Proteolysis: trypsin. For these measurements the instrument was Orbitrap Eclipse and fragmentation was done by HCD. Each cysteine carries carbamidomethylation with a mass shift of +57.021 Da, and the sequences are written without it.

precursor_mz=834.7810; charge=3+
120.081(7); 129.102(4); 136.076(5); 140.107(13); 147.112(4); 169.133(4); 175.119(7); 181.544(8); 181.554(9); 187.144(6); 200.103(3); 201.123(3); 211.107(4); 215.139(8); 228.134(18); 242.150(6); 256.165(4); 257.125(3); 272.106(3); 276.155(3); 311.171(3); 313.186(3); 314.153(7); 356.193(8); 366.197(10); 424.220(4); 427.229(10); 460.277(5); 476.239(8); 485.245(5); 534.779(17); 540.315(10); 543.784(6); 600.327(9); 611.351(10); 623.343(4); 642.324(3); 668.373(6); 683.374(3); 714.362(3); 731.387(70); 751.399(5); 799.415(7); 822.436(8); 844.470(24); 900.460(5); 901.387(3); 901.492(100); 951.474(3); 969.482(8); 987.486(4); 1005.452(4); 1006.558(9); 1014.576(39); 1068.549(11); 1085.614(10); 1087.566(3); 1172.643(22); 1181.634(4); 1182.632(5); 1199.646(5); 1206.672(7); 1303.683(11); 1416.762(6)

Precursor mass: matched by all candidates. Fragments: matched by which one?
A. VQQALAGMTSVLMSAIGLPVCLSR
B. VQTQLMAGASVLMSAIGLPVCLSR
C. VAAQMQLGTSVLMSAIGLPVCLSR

Answer: A
Matched b and y ion counts: 20 for A, 15 for B and 15 for C.

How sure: 0.99
Fragment ions:
- y1, 175.12
- y6, 731.39
- y6 2+, 366.20
- y7, 844.47
- y8, 901.49
- y9, 1014.58
- y10, 1085.61
- y11, 1172.64
- y12, 1303.68
- y13, 1416.76
- b2, 228.13
- b3, 356.19
- b4, 427.23
- b5, 540.32
- b6, 611.35
- b7, 668.37
- b8, 799.42
- b9, 900.46
- b10, 987.49
- b12, 1199.65
- y6-NH3, 714.36
- b2-NH3, 211.11
- b10-H2O, 969.48
- b11-H2O, 1068.55
- b12-H2O, 1181.63
- internal QA, 200.10
- internal LS, 201.12
- internal LAG, 242.15
- internal ALA, 256.17
- internal QQ, 257.13
- internal QAL, 313.19
- b12-H2O iso1, 1182.63